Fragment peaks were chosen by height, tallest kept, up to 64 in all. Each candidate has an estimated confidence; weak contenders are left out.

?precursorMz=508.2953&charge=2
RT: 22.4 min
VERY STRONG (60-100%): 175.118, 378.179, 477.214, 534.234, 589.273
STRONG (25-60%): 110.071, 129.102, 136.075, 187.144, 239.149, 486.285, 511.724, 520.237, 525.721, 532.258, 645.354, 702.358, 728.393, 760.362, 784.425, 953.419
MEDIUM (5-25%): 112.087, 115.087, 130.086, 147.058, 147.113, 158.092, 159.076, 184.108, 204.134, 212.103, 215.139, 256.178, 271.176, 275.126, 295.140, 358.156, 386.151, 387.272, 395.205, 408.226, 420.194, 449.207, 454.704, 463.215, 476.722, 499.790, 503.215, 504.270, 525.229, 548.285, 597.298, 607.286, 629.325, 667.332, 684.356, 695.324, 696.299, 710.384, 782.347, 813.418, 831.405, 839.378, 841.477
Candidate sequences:
* TLREEVLR - 98%
Chemical formula: C43H78N14O14 | Theoretical neutral mass: 1014.5822 Da | Error: -6.0 ppm | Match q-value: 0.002 | From protein: Adhesion G-protein coupled receptor G6 (ADGRG6, Q86SQ4) | Protein positions: 1058-1065 | Organism: Homo sapiens | Observed mass: 1014.576 Da | Order not fixed by the main ion series: T1-L2
Ions assigned:
ion	m/z
immonium R-NH3	112.09
y1-NH3	158.09
y1	175.12
a2	187.14
b2	215.14
y2-NH3	271.18
y3	387.27
prec-NH3++	499.79
b5	629.33
y5	645.35
b6-H2O	710.38
b6	728.39
y6-NH3	784.43
b7	841.48

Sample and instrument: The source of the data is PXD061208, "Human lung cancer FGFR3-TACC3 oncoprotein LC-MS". Sample origin: Homo sapiens. Conditions of this sample: strain: A549; material: cell lysate immunoprecipitate; genotype: FGFR3 overexpression; extract: anti-FLAG immunoprecipitation. Protease for the digest: trypsin. Setup: Orbitrap Exploris 480, HCD.